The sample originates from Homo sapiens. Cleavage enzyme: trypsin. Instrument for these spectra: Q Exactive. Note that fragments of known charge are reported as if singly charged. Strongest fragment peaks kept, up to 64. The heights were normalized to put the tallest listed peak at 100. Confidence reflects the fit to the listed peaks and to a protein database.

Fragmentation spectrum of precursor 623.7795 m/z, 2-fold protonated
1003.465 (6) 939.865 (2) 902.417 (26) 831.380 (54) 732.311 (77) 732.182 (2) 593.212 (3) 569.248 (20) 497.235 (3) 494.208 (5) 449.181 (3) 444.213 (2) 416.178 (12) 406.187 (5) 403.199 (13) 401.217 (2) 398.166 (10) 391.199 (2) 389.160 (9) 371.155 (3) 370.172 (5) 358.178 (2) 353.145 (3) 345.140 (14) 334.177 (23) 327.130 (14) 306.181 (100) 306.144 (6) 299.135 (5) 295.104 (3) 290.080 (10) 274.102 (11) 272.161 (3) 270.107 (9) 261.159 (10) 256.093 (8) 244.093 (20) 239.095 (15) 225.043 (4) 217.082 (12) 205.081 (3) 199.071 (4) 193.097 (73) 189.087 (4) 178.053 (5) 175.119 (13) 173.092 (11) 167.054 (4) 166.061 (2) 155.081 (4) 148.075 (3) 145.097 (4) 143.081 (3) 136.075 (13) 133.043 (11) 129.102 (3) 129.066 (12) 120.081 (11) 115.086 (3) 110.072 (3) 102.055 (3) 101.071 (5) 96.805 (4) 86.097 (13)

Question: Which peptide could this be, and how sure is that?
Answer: {"AGDTAVYYC[Carbamidomethyl]AR": "high"}

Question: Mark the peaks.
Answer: 732.311: y5; 831.380: y6; 902.417: y7; 334.177: int. AVY; 569.248: y4; 244.093: b3; 345.140: b4; 327.130: b4-H2O; 175.119: y1; 136.075: Y immonium; 416.178: b5; 129.066: b2; 217.082: int. DT; 173.092: int. TA; 274.102: int. GDT; 133.043: C(cam) immonium; 398.166: b5-H2O; 389.160: y3-NH3; 256.093: int. GDT-H2O; 1003.465: y8; 101.071: a2; 406.187: y3; 189.087: int. DT-CO; 199.071: int. DT-H2O; 145.097: int. TA-CO; 155.081: int. TA-H2O; 497.235: b6-H2O; 272.161: int. TAV

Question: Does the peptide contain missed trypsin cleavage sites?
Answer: None were missed.

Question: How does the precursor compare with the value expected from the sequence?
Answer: m/z (calc) = 623.7797; error = -0.3 ppm.